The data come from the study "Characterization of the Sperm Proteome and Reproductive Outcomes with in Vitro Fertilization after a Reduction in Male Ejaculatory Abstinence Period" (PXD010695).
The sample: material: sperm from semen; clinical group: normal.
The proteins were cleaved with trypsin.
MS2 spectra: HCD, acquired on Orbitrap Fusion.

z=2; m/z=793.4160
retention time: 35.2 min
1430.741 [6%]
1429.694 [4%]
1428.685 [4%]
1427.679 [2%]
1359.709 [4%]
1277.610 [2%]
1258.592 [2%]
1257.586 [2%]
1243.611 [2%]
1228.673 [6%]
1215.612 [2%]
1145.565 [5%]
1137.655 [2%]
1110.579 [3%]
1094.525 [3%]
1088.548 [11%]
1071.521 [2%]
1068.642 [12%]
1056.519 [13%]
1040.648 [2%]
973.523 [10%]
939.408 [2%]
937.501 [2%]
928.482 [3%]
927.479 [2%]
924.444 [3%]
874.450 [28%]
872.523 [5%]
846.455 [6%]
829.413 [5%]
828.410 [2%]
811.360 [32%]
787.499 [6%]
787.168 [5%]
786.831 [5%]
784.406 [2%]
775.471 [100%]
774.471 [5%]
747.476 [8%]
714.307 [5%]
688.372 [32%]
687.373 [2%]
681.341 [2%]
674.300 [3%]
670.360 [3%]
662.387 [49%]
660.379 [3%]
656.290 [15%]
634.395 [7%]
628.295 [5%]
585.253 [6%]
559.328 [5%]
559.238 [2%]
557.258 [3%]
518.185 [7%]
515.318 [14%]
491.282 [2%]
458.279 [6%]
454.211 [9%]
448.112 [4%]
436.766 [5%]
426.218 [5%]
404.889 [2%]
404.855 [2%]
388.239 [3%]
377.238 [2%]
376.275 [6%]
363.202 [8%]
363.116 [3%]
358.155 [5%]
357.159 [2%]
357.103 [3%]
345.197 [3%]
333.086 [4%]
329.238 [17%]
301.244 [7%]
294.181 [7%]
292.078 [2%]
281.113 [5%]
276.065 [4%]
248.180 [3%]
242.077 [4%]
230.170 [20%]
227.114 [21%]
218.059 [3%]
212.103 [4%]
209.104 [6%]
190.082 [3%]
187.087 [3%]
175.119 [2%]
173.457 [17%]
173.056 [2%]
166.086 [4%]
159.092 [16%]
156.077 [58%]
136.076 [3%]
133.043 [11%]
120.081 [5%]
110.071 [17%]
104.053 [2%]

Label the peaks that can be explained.
156.08 y_1, 227.11 y_2, 358.16 y_3, 518.19 y_4, 714.31 y_6, 811.36 y_7, 924.44 y_8, 1071.52 y_9, 1257.59 y_10, 329.24 b_1, 515.32 b_2, 662.39 b_3, 775.47 b_4, 872.52 b_5, 1068.64 b_7, 1228.67 b_8, 1359.71 b_9, 1430.74 b_10, 209.10 y_2-H2O, 301.24 a_1, 634.40 a_3, 747.48 a_4, 1040.65 a_7, 784.41 precursor-H2O++, 292.08 internal C(cam)M, 294.18 internal PPV, 357.16 internal PVC(cam), 363.12 internal C(cam)MA, 454.21 internal PPVC(cam), 559.24 internal PVC(cam)MA, 585.25 internal PPVC(cam)M, 656.29 internal PPVC(cam)MA, 104.05 immonium M, 110.07 immonium H, 120.08 immonium F, 133.04 immonium C(cam), 159.09 immonium W, 230.17 whole tag, 1258.59 y_10 iso1

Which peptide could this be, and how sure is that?
1. (tmt)-VWFLPPVC(cam)MAH (confident)

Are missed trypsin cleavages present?
There are none.

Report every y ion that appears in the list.
y1, y2, y3, y4, y6, y7, y8, y9 and y10.